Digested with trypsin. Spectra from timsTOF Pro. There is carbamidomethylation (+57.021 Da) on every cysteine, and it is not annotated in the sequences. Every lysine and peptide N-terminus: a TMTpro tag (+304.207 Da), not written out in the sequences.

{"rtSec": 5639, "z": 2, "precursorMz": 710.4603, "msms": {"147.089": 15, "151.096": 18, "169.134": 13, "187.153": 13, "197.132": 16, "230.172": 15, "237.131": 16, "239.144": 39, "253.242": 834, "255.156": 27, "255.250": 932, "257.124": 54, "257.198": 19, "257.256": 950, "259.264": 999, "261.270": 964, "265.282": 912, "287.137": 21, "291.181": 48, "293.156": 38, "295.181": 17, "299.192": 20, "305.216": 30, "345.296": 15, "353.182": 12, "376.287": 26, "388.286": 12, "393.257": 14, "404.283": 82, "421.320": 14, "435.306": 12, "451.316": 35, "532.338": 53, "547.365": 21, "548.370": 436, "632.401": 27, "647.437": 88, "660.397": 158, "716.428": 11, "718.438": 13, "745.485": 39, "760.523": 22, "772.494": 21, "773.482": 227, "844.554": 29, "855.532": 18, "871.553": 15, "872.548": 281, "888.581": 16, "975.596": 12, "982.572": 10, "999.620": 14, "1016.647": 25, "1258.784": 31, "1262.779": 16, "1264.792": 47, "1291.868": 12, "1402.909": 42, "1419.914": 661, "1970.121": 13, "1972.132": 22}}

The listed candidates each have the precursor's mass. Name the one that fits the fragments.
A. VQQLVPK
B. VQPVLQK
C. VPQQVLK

(A)

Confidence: 99%
Interpreted peaks: 376.287 -> a1 | 404.283 -> b1 | 451.316 -> y1 | 532.338 -> b2 | 548.370 -> y2 | 632.401 -> a3 | 647.437 -> y3 | 660.397 -> b3 | 745.485 -> a4 | 760.523 -> y4 | 773.482 -> b4 | 844.554 -> a5 | 855.532 -> b5-17 | 871.553 -> y5-17 | 872.548 -> b5 | 888.581 -> y5 | 999.620 -> y6-17 | 1016.647 -> y6 | 1419.914 -> precursor